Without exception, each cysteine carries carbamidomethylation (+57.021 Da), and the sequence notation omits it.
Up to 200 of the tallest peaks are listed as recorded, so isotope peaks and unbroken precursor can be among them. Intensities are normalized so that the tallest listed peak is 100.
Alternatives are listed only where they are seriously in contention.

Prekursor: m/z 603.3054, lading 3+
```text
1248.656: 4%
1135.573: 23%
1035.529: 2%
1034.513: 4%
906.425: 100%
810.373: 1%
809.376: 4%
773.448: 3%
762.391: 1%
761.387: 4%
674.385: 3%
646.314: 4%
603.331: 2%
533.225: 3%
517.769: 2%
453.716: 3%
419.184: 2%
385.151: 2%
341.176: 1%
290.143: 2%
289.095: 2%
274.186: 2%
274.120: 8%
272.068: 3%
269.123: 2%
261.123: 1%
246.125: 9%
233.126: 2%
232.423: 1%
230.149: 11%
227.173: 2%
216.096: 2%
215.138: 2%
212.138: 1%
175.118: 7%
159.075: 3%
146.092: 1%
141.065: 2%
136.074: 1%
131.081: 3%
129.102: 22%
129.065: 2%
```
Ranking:
  ASQCIITKPYLNEDR [near certain, 99%]
Modifications: only the fixed ones
Chemical formula: C77H126N22O26S
Calculated monoisotopic mass: 1806.8934 Da
Mass error: +0.5 ppm
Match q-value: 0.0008
Fragment matches: a2 = 131.081; imm(Y) = 136.074; b2-H2O = 141.065; b2 = 159.075; y1 = 175.118; int TK-H2O = 212.138; int IT = 215.138; int SQ = 216.096; int II = 227.173; int TK = 230.149; int PY-CO = 233.126; int CI-CO = 246.125; int PY = 261.123; b3-H2O = 269.123; int CI = 274.120; int QC = 289.095; y2 = 290.143; y3 = 419.184; y7++ = 453.716; y8++ = 517.769; y4 = 533.225; y5 = 646.314; y12++ = 761.387; y6 = 809.376; y6 isotope = 810.373; y7 = 906.425; y8 = 1034.513; y9 = 1135.573; y10 = 1248.656

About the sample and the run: This one is from Paramecium tetraurelia. The peptides result from digestion with trypsin. Note that the instrument was timsTOF Pro 2.